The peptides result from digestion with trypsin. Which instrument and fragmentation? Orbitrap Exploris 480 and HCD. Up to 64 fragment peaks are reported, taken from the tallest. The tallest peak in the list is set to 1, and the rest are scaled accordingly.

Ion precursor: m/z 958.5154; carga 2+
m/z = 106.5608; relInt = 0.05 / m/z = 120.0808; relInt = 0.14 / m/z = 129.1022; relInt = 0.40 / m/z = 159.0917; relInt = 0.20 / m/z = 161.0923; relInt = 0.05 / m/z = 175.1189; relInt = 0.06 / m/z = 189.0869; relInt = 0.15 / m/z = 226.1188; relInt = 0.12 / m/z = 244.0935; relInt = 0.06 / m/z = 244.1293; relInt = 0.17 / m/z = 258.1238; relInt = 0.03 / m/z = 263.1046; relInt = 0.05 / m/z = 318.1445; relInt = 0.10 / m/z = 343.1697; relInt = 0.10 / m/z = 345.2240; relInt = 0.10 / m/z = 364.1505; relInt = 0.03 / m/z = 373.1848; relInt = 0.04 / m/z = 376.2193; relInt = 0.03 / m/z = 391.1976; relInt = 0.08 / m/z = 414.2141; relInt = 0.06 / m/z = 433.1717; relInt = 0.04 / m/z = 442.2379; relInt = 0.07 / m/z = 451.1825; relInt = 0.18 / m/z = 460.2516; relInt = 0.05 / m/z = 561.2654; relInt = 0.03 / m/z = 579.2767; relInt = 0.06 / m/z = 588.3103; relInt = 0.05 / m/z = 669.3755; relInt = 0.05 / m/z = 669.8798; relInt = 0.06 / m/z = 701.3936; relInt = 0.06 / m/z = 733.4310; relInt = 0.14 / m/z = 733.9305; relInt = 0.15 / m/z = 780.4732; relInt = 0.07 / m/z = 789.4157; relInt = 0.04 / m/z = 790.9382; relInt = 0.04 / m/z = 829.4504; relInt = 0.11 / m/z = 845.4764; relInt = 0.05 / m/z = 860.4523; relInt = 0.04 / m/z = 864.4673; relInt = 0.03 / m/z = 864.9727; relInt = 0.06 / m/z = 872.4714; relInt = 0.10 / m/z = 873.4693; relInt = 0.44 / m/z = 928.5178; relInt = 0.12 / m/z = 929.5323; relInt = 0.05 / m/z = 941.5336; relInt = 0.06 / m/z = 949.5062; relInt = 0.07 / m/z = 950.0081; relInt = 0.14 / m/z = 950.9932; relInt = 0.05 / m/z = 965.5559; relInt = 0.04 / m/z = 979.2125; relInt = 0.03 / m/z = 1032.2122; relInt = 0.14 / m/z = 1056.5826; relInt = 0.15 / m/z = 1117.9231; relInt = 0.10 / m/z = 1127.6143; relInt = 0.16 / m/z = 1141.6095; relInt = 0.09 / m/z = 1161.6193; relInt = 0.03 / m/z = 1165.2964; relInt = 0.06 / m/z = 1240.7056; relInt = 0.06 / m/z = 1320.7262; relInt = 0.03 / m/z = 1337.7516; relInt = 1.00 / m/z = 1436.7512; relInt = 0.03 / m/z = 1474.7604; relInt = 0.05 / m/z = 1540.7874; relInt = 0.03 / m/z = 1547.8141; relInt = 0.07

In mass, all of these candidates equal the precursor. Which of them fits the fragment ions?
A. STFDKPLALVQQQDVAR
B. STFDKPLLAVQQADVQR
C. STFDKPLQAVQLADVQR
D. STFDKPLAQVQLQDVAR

Choice D (STFDKPLAQVQLQDVAR). Matching b and y ions: 17 for A, 13 for B, 16 for C and 20 for D.

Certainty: 0.99
Fragment matches: 175.12 y1 +R, 345.22 y3 +VA, 460.25 y4 +D, 588.31 y5 +Q, 701.39 y6 +L, 829.45 y7 +Q, 928.52 y8 +V, 1056.58 y9 +Q, 1127.61 y10 +A, 1240.71 y11 +L, 1337.75 y12 +P, 669.38 y12^2+, 733.43 y13^2+ +K, 790.94 y14^2+ +D, 864.47 y15^2+ +F, 189.09 b2 +ST, 451.18 b4 +FD, 579.28 b5 +K, 789.42 b7 +PL, 860.45 b8 +A, 442.24 y4-H2O, 1320.73 y12-NH3, 318.14 b3-H2O, 433.17 b4-H2O, 561.27 b5-H2O, 161.09 a2, 949.51 parent-H2O^2+, 950.01 parent-NH3^2+, 244.09 internal QD, 244.13 internal DK, 263.10 internal FD, 364.15 internal TFD, 391.20 internal FDK, 120.08 imm F, 669.88 y12^2+ M+1, 733.93 y13^2+ M+1, 864.97 y15^2+ M+1